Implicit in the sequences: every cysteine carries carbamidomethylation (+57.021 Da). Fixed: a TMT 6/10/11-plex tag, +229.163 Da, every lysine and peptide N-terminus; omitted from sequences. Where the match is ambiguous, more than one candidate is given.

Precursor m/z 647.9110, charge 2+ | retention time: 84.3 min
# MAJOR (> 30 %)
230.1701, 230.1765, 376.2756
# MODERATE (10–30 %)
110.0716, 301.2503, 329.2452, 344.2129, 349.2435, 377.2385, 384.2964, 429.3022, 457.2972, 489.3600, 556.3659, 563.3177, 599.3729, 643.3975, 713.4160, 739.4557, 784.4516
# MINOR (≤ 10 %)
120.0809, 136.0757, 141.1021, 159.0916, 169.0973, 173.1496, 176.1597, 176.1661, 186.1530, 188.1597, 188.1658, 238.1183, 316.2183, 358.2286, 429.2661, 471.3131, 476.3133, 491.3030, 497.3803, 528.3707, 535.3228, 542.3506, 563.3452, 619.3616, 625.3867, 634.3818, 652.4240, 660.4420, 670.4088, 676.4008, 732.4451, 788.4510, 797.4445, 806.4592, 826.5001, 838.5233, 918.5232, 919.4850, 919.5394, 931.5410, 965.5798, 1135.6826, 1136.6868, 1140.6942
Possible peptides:
  NLVSYLK (prob. 0.99)
Modified residues: only the fixed ones; Formula: C55[13C]8H105N11[15N]2O15; Calculated monoisotopic mass: 1293.8062 Da; Intensity explained: 42%; Cleavages seen: 6 of 6; Observed mass: 1293.807 Da
Labelled peaks: {"136.0757": "immonium Y", "230.1701": "tag ion", "316.2183": "a1", "344.2129": "b1", "376.2756": "y1", "429.3022": "a2", "457.2972": "b2", "489.3600": "y2", "528.3707": "a3", "556.3659": "b3", "625.3867": "b4-H2O", "643.3975": "b4", "652.4240": "y3", "739.4557": "y4", "788.4510": "b5-H2O", "806.4592": "b5", "838.5233": "y5", "919.5394": "b6"}

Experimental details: Sampled organism(s): Homo sapiens. Conditions of this sample: run type: fraction series; material: cells; fraction: 7. Enzyme: trypsin. Mass spectrometer Q Exactive HF, fragmentation HCD.